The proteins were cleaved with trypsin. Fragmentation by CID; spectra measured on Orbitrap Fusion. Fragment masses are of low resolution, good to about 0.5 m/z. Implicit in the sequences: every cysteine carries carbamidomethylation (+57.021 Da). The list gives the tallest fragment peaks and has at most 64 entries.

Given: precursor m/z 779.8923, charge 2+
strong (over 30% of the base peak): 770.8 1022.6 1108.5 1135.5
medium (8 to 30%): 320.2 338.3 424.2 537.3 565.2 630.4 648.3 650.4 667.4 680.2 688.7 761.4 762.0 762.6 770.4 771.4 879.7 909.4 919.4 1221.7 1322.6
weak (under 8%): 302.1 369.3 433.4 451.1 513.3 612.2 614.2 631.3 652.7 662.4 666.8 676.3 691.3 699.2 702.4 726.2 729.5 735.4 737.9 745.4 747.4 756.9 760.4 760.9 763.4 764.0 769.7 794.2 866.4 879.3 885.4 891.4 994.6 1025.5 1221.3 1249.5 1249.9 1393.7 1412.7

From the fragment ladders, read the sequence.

Precursor m/z 779.8923, charge 2+, neutral mass 1557.770 Da.

y ions: C-terminus first, starting mass water plus a proton (19.018):
y? 424.2: +405.2 = an unread stretch
y? 537.3: +113.1 = L/I
y? 650.4: +113.1 = L/I
y? 879.7: +229.3 = a mass that would fit D + N, or K/Q + T
y? 1108.5: +228.8 = a mass that would fit D + N, or K/Q + T
y? 1221.7: +113.2 = L/I
y? 1322.6: +100.9 = T
y? 1393.7: +71.1 = A
Between the last y ion and the whole peptide (MH+): 165.1 = an unread stretch

b ladder from the N-terminus, baseline proton = 1.007:
b? 338.3: +337.3 = an unread stretch
b? 565.2: +226.9 = a mass that would fit A + R, or K/Q + V, or L/I + N
b? 680.2: +115.0 = D
b? 909.4: +229.2 = a mass that would fit D + N, or K/Q + T
b? 1022.6: +113.2 = L/I
b? 1135.5: +112.9 = L/I
b? 1249.5: +114.0 = N
b? 1412.7: +163.2 = Y
Whole peptide (MH+, less water) minus the last b ion: 128.1 = K/Q

b 565.2 plus y 1108.5 differs from the neutral mass plus two protons by 113.9 = N

What the steps support is [165.1 Da]ATLND[229.2 Da]LLNY(K/Q); they leave the rest open. Any L could be I.

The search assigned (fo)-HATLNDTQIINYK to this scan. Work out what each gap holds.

165.1 Da is (fo)-H, whose residues add up to 165.054.
229.2 Da is TQ, whose residues add up to 229.106.
Calculated mass 1557.779 Da; observed 1557.770 Da.

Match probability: 0.90
Peak identities: 770.8 -> parent-H2O^2, 1135.5 -> b10, 1108.5 -> y9, 1022.6 -> b9, 761.4 -> y6-NH3, 424.2 -> y3, 537.3 -> y4, 1322.6 -> y11, 320.2 -> b3-H2O, 879.7 -> y7, 650.4 -> y5, 1221.7 -> y10, 680.2 -> b6, 338.3 -> b3, 565.2 -> b5, 909.4 -> b8, 1393.7 -> y12, 760.4 -> y6-H2O, 891.4 -> b8-H2O, 1249.5 -> b11, 1412.7 -> b12